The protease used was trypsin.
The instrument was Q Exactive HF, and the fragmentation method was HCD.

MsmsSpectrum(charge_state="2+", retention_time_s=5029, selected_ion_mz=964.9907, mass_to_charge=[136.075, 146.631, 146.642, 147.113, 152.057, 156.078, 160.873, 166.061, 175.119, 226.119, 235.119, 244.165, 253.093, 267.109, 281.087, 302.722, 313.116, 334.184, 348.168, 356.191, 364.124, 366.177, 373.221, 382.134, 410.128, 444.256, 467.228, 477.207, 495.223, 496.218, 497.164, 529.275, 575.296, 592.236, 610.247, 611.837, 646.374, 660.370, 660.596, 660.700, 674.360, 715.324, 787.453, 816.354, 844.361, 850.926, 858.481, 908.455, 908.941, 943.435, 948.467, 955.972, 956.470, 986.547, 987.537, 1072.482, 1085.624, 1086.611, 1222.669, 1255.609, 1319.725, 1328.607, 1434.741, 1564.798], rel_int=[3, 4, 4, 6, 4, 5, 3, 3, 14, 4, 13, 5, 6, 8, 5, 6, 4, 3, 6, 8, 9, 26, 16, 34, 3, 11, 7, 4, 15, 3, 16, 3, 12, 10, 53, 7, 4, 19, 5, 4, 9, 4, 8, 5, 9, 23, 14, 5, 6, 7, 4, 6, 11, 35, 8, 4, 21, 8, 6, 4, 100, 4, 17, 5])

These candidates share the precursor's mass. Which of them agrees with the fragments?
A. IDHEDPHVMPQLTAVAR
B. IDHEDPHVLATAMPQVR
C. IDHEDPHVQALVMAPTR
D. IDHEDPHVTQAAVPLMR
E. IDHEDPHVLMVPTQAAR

IDHEDPHVQALVMAPTR, listed as C. Number of matched b and y ions: 15 for A, 15 for B, 22 for C, 15 for D and 15 for E.

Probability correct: 0.99
What each peak is:
- y1, 175.119
- PH internal, 235.119
- DH internal, 253.093
- HE internal, 267.109
- b3-H2O, 348.168
- y3-NH3, 356.191
- DHE-H2O internal, 364.124
- b3, 366.177
- y3, 373.221
- DHE internal, 382.134
- y4, 444.256
- a4, 467.228
- b4-H2O, 477.207
- b4, 495.223
- DHED internal, 497.164
- y5, 575.296
- b5-H2O, 592.236
- b5, 610.247
- y11++, 611.837
- y12++, 660.370
- y6, 674.360
- y7, 787.453
- b7, 844.361
- y15++, 850.926
- y8, 858.481
- y16++, 908.455
- b8, 943.435
- precursor-H2O++, 955.972
- precursor-NH3++, 956.470
- y9, 986.547
- y10, 1085.624
- y11, 1222.669
- b11, 1255.609
- y12, 1319.725
- y13, 1434.741